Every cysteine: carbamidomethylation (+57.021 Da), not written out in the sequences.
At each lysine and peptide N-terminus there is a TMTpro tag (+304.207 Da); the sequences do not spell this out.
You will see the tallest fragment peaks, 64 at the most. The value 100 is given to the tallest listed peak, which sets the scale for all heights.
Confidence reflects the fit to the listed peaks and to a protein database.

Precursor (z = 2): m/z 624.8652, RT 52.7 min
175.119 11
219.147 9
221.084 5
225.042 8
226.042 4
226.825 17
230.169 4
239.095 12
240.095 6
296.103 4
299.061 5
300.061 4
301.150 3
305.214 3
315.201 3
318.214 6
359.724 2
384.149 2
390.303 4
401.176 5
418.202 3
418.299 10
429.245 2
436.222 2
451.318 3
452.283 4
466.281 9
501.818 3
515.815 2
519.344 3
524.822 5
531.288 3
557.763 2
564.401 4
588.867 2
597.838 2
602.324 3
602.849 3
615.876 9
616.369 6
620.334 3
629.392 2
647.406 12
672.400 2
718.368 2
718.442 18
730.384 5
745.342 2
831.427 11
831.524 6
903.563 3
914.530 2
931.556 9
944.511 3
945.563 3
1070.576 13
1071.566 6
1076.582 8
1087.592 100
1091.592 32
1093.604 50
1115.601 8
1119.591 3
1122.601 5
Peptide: LTQALNER - 99%
PTMs: only the fixed ones; Error: +0.0 ppm; Bond coverage: 7 of 7
Annotated peaks:
175.119 y1
305.214 intact tag
390.303 a1
401.176 y3-NH3
418.202 y3
418.299 b1
519.344 b2
531.288 y4
602.324 y5
629.392 b3-H2O
647.406 b3
718.442 b4
730.384 y6
831.427 y7
831.524 b5
945.563 b6

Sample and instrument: Proteolysis: trypsin. Which instrument? Orbitrap Fusion Lumos.